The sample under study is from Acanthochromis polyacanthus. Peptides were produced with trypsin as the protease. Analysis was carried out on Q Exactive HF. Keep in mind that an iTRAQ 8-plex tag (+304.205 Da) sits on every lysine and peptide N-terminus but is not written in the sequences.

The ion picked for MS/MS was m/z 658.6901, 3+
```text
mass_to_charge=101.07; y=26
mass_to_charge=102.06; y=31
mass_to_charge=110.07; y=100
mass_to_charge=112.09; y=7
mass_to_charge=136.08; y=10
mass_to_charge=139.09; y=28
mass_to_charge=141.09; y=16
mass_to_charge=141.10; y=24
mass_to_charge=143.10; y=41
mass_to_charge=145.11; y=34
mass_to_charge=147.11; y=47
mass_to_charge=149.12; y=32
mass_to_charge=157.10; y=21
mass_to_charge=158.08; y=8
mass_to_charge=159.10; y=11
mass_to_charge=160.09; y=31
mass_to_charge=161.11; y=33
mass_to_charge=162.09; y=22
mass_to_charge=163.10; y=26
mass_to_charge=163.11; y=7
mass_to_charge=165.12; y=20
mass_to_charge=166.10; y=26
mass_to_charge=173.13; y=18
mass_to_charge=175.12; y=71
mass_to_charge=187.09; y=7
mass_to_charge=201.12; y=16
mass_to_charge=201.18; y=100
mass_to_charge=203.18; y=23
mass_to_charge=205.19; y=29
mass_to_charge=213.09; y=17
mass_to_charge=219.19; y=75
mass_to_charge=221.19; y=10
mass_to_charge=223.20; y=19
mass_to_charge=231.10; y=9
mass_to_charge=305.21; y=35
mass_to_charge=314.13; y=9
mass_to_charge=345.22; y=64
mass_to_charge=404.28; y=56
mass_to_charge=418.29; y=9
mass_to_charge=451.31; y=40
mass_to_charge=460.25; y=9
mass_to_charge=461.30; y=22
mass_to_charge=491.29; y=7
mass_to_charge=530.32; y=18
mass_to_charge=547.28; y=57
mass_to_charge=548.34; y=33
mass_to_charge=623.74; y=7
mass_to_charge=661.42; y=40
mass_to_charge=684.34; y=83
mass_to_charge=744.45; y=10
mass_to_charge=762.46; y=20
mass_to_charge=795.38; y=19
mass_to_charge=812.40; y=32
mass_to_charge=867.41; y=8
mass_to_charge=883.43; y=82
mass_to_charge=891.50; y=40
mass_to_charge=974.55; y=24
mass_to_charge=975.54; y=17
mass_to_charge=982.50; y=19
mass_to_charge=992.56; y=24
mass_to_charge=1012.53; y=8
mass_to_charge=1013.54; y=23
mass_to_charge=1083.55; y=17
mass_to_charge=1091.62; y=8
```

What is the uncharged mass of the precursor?
The calculation (m/z − 1.00728) × 3 returns 1973.048 Da.

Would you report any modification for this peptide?
No, there is none to report.

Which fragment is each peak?
175.12,y1
345.22,y3
460.25,y4
547.28,y5
684.34,y6
812.40,y7
883.43,y8
982.50,y9
1083.55,y10
404.28,b1
461.30,b2
548.34,b3
661.42,b4
762.46,b5
891.50,b6
992.56,b7
1091.62,b8
795.38,y7-NH3
530.32,b3-H2O
744.45,b5-H2O
974.55,b7-H2O
173.13,int SL-CO
201.12,int SL
213.09,int TE-H2O
231.10,int TE
101.07,imm Q
102.06,imm E
110.07,imm H
112.09,imm R-NH3
305.21,whole tag

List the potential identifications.
VGSLTETVAQHSDAVR
Estimated confidence: 99%
Runners-up: -